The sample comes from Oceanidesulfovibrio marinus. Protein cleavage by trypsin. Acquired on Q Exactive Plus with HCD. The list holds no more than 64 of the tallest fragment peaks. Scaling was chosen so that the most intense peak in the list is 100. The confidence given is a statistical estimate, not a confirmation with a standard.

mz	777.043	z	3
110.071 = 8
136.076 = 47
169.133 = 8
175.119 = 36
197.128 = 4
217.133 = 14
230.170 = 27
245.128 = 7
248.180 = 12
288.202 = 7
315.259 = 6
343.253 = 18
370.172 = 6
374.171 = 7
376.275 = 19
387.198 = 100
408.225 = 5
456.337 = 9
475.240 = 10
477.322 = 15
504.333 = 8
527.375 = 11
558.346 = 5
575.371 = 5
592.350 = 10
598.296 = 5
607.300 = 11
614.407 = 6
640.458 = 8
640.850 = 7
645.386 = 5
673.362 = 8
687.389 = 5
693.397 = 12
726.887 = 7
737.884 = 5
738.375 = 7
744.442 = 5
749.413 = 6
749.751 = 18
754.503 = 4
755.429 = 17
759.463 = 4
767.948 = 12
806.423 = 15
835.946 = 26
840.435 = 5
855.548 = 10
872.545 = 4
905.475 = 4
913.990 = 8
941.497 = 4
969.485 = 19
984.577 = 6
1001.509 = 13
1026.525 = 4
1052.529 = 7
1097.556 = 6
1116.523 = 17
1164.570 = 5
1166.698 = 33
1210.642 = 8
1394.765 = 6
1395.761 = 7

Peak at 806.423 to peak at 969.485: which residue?
A gap of 163.062 fits tyrosine (Y), residue mass 163.063.

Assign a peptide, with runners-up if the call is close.
[TMT6plex]-VGFESGYM[Oxidation]PFEM[Oxidation]TDTK[TMT6plex] 99%

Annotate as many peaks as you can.
136.076: imm(Y)
230.170: cleaved tag
969.485: b7
376.275: y1
1116.523: b8
806.423: b6
477.322: y2
693.397: y4
607.300: y8 2+
592.350: y3
374.171: internal PFE
1052.529: b8-CH4SO
598.296: y8-H2O 2+
840.435: y5
905.475: y6-CH4SO
941.497: a7

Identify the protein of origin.
Amino acid ABC transporter substrate-binding protein (DQK91_19230, A0A6P1ZBH2), residues 42 to 57.